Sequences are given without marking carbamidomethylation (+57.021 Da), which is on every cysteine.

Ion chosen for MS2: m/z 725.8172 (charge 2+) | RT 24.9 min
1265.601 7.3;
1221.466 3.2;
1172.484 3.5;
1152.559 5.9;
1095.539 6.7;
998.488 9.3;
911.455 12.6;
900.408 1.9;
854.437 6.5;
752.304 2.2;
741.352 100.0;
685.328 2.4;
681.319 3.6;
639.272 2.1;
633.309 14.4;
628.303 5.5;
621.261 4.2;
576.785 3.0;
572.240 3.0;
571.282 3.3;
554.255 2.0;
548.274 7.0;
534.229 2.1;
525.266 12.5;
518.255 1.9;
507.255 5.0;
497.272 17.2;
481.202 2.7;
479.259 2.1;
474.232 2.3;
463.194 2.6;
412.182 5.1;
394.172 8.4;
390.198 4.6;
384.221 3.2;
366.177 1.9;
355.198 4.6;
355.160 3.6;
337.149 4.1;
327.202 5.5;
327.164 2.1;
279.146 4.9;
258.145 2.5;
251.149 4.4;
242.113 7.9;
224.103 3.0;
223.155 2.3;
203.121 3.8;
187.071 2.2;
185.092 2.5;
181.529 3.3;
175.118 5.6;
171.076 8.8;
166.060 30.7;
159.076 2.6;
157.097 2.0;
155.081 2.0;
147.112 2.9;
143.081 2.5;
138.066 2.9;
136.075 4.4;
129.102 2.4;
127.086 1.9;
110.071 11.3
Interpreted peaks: 110.071 H immonium, 129.102 y1-H2O, 136.075 Y immonium, 138.066 a1, 147.112 y1, 166.060 b1, 251.149 a2, 258.145 y2-H2O, 279.146 b2, 366.177 a3, 390.198 y3, 394.172 b3, 463.194 b4-H2O, 481.202 b4, 518.255 y4, 534.229 b5-H2O, 621.261 b6-H2O, 639.272 b6, 681.319 y5, 752.304 b7-H2O, 1172.484 y10
Ranking:
1) [Formyl]-HIDSASMYQNEK, probability 90%
Monoisotopic mass: 1449.6194 Da; Matched intensity: 25%; Bonds covered: 9 of 11; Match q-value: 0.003; Protein's organism: Mus musculus

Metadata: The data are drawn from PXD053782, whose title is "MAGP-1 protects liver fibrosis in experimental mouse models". The sample under study is from Mus musculus. Conditions of this sample: material: liver extracellular matrix scaffold; genotype: wild type (Mfap2+/+ littermate); treatment: carbon tetrachloride (CCl4) injection; time: 8 weeks of CCl4; extract: decellularized insoluble matrix, in-solution digest. Protease: trypsin. MS instrument: LTQ Orbitrap Elite | fragmentation: HCD.